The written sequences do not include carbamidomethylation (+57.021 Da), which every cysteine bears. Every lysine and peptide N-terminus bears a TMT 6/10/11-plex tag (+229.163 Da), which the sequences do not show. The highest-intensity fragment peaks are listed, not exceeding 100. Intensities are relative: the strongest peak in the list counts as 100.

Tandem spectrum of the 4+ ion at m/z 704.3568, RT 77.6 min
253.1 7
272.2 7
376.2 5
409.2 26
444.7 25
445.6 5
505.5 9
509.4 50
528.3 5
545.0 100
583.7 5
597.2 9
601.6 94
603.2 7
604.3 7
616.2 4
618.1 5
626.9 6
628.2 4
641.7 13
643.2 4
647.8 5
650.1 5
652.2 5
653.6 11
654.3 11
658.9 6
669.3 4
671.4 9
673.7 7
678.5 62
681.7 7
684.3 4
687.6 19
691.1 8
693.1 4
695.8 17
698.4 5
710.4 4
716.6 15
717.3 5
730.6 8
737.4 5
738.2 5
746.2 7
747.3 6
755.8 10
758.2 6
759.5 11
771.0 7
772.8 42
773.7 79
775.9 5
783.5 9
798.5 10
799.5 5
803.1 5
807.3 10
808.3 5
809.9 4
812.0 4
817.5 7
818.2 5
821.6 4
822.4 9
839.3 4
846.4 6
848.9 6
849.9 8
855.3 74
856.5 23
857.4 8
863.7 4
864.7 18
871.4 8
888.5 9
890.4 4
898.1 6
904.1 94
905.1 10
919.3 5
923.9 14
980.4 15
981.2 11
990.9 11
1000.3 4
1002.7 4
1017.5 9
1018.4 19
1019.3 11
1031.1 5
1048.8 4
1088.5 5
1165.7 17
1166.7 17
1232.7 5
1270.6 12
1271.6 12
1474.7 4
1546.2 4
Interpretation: QFLQAAEAIDDIPFGITSNSDVFS, probability 90%
Mods: only the fixed ones | Mass error: +0.7 ppm | Intensity explained: 32% | Bond coverage: 11 of 23 | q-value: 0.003 | Source protein: Protein disulfide-isomerase (P4HB, P07237) | Termini: one end was not made by the enzyme | Stretches of unproven order: Q1-F2, L3-A5, D10-I12, F14-G15, T17-V22, F23-S24
Ions assigned:
y2: 253.1
b6^2: 444.7
b2: 505.5
b7^2: 509.4
b8^2: 545.0
b9^2: 601.6
b12^2: 772.8
b5: 817.5
b13^2: 821.6
y8-NH3: 839.3
b6-NH3: 871.4
b6: 888.5
b15^2: 923.9
b16^2: 980.4
b7: 1017.5
b8: 1088.5
b20-H2O^2: 1165.7
y12: 1270.6

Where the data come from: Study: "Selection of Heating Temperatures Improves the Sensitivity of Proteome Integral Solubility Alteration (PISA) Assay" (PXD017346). The sample under study is from Homo sapiens. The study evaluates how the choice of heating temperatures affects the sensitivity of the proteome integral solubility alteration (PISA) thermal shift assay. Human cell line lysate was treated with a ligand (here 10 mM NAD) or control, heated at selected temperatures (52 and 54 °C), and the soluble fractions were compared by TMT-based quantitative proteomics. Conditions of this sample: material: cell line lysate. Proteolysis: trypsin. The mass spectrometer used was Orbitrap Fusion, with CID as the fragmentation method. Expect fragment mass errors of up to 0.5 m/z.